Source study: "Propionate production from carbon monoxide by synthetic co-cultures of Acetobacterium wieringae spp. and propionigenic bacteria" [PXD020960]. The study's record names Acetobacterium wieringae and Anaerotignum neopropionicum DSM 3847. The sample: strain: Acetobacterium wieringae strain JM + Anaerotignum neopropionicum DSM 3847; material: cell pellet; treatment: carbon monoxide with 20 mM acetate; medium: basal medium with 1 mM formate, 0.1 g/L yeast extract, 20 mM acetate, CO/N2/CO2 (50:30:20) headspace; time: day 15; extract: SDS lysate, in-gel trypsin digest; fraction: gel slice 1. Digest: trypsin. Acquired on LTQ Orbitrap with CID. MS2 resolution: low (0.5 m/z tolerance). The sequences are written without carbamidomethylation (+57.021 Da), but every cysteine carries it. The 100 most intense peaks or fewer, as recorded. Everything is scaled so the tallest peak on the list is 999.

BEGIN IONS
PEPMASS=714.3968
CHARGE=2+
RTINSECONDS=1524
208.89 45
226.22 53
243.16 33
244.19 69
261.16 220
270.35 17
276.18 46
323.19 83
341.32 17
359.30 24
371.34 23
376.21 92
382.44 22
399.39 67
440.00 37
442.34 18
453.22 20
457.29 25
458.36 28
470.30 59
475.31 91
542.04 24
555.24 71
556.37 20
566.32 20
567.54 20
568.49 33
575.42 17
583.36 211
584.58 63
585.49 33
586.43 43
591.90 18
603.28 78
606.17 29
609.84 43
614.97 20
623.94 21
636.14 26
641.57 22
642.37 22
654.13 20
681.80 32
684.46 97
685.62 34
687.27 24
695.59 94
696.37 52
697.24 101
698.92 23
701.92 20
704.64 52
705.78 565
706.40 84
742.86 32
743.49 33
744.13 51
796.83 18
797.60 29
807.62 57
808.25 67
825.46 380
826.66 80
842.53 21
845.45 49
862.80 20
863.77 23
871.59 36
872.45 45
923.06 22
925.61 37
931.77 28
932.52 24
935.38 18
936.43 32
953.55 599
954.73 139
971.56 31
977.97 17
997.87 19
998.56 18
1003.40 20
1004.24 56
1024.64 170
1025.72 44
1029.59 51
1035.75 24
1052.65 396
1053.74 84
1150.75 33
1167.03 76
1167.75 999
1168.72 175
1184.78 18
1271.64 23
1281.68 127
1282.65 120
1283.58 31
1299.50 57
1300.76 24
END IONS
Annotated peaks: y2-H2O = 243.16; y2-NH3 = 244.19; y2 = 261.16; a3 = 371.34; y3 = 376.21; b3 = 399.39; b4-NH3 = 453.22; y4-H2O = 457.29; b4 = 470.30; y4 = 475.31; b5-NH3 = 566.32; b5 = 583.36; y5 = 603.28; a6 = 684.46; prec-H2O(2+) = 705.78; b7 = 825.46; y7 = 845.45; b8-NH3 = 936.43; b8 = 953.55; b8 iso1 = 954.73; a9 = 1024.64; y9 = 1029.59; b9 = 1052.65; b9 iso1 = 1053.74; b10 = 1167.75; b10 iso1 = 1168.72; y11 = 1271.64; b11 = 1281.68; b11 iso1 = 1282.65
Candidate sequences:
- RLEAIEIQVDNK (firm, 99%)
Molecular formula: C61H106N18O21 | Calculated monoisotopic mass: 1426.7780 Da